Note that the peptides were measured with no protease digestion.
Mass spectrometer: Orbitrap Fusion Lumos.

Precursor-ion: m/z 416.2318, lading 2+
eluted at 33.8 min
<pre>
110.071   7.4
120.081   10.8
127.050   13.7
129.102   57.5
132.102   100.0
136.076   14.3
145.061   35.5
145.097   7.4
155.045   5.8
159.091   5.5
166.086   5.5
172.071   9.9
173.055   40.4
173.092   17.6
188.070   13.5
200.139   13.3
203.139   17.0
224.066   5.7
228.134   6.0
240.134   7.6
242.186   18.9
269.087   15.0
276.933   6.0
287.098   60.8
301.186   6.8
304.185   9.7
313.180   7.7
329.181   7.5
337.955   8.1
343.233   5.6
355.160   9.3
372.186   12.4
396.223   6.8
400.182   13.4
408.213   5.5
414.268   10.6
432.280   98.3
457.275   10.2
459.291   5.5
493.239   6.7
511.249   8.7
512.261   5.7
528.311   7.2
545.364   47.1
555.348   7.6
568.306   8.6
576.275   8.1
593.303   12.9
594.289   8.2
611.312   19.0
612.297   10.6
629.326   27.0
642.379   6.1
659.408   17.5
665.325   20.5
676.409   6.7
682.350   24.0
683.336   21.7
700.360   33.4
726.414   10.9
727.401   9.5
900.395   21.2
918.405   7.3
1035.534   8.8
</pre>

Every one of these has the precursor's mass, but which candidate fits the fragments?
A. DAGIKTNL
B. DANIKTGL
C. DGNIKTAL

C fits best. Matched b and y ions per candidate: 2 for A, 2 for B and 11 for C.

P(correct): 0.99
Marked peaks: 132.102 = y1 | 203.139 = y2 | 304.185 = y3 | 432.280 = y4 | 545.364 = y5 | 659.408 = y6 | 173.055 = b2 | 287.098 = b3 | 400.182 = b4 | 629.326 = b6 | 700.360 = b7 | 414.268 = y4-H2O | 642.379 = y6-NH3 | 155.045 = b2-H2O | 269.087 = b3-H2O | 511.249 = b5-NH3 | 611.312 = b6-H2O | 612.297 = b6-NH3 | 682.350 = b7-H2O | 683.336 = b7-NH3 | 145.061 = a2 | 372.186 = a4 | 145.097 = int TA-CO | 172.071 = int GN | 173.092 = int TA | 200.139 = int NI-CO | 228.134 = int NI | 242.186 = int IK | 301.186 = int KTA | 343.233 = int IKT | 457.275 = int NIKT